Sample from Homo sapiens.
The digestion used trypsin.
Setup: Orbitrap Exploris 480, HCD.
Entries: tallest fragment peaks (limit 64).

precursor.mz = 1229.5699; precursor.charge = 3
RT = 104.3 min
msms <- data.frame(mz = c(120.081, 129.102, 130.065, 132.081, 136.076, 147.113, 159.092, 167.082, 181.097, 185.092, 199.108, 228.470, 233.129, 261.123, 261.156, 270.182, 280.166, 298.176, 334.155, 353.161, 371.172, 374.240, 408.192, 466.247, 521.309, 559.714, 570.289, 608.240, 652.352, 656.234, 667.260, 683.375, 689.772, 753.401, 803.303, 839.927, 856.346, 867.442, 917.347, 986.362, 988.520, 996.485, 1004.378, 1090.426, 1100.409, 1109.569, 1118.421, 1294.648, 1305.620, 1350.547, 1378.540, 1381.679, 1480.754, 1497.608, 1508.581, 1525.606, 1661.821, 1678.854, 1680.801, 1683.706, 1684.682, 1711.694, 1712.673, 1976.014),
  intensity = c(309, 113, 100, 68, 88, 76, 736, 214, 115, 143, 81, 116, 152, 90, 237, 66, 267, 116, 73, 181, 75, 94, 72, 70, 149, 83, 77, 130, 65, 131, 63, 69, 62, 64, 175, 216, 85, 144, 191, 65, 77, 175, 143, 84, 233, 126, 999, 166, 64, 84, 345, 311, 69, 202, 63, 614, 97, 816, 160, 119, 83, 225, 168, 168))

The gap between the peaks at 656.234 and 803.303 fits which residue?
Gap of 147.069 observed, consistent with residue mass 147.068 for phenylalanine (F).

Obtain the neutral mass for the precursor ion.
3685.688 Da, found by subtracting 1.00728 from the m/z and multiplying the difference by 3.

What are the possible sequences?
(ac)-MEESHFNSNPYFWPSIPTVSGQIENTMFINK
Est. probability: 0.99
Runners-up: -

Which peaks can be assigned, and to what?
1118.42 b9 | 1678.85 y15 | 159.09 immonium W | 1525.61 b12 | 1378.54 b11 | 1381.68 y12 | 120.08 immonium F | 280.17 int PSI-H2O | 261.16 y2 | 1100.41 b9-H2O | 1711.69 b13 | 839.93 y15++ | 167.08 int PS-H2O | 1497.61 a12 | 917.35 b7 | 353.16 int WPS-H2O | 803.30 b6 | 996.49 y8 | 1976.01 y18 | 1294.65 y11 | 233.13 int PY-CO | 521.31 y4 | 867.44 y7 | 1004.38 b8 | 185.09 int PS | 656.23 b5 | 608.24 b10++ | 1109.57 y9 | 298.18 int PSI | 181.10 int PT-H2O | 129.10 y1-H2O | 1661.82 y15-NH3 | 374.24 y3 | 261.12 int PY | 136.08 immonium Y | 856.35 b13++ | 1350.55 a11 | 1090.43 a9 | 559.71 b9++ | 199.11 int PT | 988.52 y18++ | 570.29 int PTVSGQ | 147.11 y1 | 371.17 int WPS | 334.16 int FW | 408.19 int PYF | 1480.75 y13 | 652.35 y5 | 986.36 b8-H2O | 753.40 y6 | 1508.58 b12-NH3 | 689.77 b11++

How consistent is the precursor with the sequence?
With a calculated m/z of 1229.5692, the error comes to +0.6 ppm.

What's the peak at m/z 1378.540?
Ion b11 is the peak at m/z 1378.540: the first 11 residues (MEESHFNSNPY), charge 1+.

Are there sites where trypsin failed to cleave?
The peptide contains none.